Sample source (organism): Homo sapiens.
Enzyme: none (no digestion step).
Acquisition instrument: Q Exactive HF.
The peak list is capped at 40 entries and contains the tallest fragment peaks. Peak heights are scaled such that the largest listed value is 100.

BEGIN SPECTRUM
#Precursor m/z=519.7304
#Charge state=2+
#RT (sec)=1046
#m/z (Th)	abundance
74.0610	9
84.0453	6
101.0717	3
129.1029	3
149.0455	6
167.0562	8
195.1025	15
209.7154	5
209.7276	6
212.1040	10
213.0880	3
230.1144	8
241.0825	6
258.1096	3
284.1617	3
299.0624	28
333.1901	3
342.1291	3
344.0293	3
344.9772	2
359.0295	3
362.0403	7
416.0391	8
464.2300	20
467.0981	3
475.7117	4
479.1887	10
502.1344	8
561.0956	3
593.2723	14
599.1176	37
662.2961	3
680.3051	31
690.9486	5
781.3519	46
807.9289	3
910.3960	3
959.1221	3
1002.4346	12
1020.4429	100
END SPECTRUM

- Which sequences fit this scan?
  QETSEMRSA
Assignment confidence: secure, 99%

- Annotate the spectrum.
  333.1901: y3
464.2300: y4
593.2723: y5
680.3051: y6
781.3519: y7
910.3960: y8
258.1096: b2
662.2961: y6-H2O
241.0825: b2-NH3
342.1291: b3-NH3
101.0717: a1
230.1144: a2
74.0610: immonium T
84.0453: immonium E-H2O

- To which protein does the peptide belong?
  Myeloid leukemia factor 2 (MLF2, Q15773), residues 122 to 130.